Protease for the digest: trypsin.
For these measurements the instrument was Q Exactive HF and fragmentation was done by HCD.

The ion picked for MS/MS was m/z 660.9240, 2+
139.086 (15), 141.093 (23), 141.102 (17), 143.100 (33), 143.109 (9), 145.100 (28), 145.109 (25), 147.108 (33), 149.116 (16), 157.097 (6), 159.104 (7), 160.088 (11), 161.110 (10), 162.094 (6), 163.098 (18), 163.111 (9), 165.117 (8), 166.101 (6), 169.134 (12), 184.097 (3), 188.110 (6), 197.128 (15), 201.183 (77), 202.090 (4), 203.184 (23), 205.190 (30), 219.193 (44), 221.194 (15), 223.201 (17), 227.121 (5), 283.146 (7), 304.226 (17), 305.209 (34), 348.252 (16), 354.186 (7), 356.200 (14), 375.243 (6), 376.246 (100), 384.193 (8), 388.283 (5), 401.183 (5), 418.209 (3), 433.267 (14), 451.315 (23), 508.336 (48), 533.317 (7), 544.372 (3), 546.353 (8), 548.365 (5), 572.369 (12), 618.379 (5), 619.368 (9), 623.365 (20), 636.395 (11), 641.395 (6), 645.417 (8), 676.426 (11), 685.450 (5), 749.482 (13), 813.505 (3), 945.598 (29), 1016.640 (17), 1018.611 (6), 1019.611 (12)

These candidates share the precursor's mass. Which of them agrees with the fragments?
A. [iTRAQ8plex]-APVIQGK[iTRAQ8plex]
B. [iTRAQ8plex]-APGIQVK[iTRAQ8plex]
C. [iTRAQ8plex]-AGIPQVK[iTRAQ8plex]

Final answer: A, [iTRAQ8plex]-APVIQGK[iTRAQ8plex]. For the b and y ions, the match counts are 10 for A, 3 for B and 5 for C.

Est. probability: 0.95
Matched peaks:
m/z 305.209: cleaved tag
m/z 348.252: a1
m/z 375.243: y4++
m/z 376.246: b1
m/z 451.315: y1
m/z 508.336: y2
m/z 544.372: a3
m/z 572.369: b3
m/z 618.379: y3-H2O
m/z 619.368: y3-NH3
m/z 636.395: y3
m/z 685.450: b4
m/z 749.482: y4
m/z 813.505: b5
m/z 945.598: y6